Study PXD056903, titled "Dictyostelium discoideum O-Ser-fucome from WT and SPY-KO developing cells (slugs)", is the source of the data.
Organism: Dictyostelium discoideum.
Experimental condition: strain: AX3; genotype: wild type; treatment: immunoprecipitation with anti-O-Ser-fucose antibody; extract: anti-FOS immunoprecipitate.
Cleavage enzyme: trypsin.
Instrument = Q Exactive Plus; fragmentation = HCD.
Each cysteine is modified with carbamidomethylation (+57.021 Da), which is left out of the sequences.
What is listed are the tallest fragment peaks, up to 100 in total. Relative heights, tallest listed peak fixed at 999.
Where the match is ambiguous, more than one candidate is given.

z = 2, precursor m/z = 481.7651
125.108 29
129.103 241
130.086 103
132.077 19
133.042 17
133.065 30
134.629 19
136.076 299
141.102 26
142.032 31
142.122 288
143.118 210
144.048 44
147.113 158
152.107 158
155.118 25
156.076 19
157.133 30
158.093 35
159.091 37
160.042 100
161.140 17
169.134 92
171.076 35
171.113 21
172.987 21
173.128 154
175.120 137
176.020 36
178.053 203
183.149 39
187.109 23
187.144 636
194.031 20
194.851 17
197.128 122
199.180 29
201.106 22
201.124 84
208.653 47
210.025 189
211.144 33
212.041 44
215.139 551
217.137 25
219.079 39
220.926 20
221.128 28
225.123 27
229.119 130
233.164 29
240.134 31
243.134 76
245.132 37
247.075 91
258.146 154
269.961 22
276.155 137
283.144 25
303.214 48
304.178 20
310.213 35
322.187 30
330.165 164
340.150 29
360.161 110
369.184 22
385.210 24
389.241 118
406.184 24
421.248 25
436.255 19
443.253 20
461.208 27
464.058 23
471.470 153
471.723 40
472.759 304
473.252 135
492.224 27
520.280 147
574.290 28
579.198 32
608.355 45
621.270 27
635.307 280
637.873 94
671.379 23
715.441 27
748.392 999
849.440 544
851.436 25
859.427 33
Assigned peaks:
- y1 +K, 147.113
- y2 +E, 276.155
- y3 +L, 389.241
- y4 +M, 520.280
- y5 +D, 635.307
- y6 +L, 748.392
- y7 +T, 849.440
- b2 +LT, 215.139
- b4 +LD, 443.253
- b5 +M, 574.290
- y1-18, 129.103
- y1-17, 130.086
- y2-18, 258.146
- b2-18, 197.128
- b3-18, 310.213
- a2, 187.144
- precursor-18^2, 472.759
- precursor-17^2, 473.252
- LD-28 internal, 201.124
- ML-28 internal, 217.137
- DM-28 internal, 219.079
- LE-18 internal, 225.123
- LD internal, 229.119
- LE internal, 243.134
- ML internal, 245.132
- DM internal, 247.075
- TLD internal, 330.165
- LDM internal, 360.161
- TLDM internal, 461.208
ID: LTLDMLEK, near certain
Mods: none; Matched intensity: 61%; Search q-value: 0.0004; Protein match: Charged multivesicular body protein 4 (chmp4, Q86H98); Residues: 22-29; Protein's organism: Dictyostelium discoideum; Neutral mass: 961.516 Da; Order not fixed by the main ion series: none